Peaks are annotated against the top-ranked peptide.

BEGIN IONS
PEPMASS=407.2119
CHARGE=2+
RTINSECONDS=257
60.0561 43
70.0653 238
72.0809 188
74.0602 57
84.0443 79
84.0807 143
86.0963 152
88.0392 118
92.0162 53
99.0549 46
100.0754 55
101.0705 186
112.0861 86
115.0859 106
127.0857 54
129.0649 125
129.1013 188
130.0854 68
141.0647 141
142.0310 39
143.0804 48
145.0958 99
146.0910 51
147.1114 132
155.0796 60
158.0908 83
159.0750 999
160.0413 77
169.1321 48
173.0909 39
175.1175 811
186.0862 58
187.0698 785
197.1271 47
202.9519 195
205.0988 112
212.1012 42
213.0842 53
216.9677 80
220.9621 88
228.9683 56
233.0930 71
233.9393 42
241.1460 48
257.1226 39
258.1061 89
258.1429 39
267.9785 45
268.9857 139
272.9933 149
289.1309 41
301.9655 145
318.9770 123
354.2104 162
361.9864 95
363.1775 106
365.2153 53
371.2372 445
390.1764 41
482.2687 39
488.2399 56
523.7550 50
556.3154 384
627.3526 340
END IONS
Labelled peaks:
| m/z | ion |
|---|---|
| 175.1175 | y1 +R |
| 371.2372 | y3 +PV |
| 556.3154 | y5 +GQ |
| 627.3526 | y6 +A |
| 187.0698 | b2 +DA |
| 258.1061 | b3 +A |
| 158.0908 | y1-17 |
| 354.2104 | y3-17 |
| 482.2687 | y4-17 |
| 88.0392 | a1 |
| 159.0750 | a2 |
| 115.0859 | AA-28 internal |
| 129.0649 | AG internal |
| 143.0804 | AA internal |
| 169.1321 | PV-28 internal |
| 186.0862 | GQ internal |
| 197.1271 | PV internal |
| 257.1226 | AGQ internal |
| 70.0653 | imm. P |
| 72.0809 | imm. V |
| 84.0443 | imm. Q-17 |
| 101.0705 | imm. Q |
| 112.0861 | imm. R-17 |
Ranking:
1. DAAGQPVR - 90%
Mods: none; Precursor error: -5.9 ppm; Intensity explained: 62%; Taxon: Nitrospira moscoviensis; Order not fixed by the main ion series: D1-A2, G4-Q5, P6-V7

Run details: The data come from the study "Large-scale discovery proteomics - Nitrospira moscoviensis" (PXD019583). This one is from Nitrospira moscoviensis. Sample details: run type: fraction series; strain: M-1; genome: NZ_CP011801.1; material: cells; medium: NOB mineral salts medium with nitrite; setting: membrane bioreactor, steady state; extract: soluble protein fraction, high pH reversed-phase fractionated; fraction: high pH fraction 1. Peptides were produced with trypsin as the protease. The mass spectrometer used for acquisition was Q Exactive.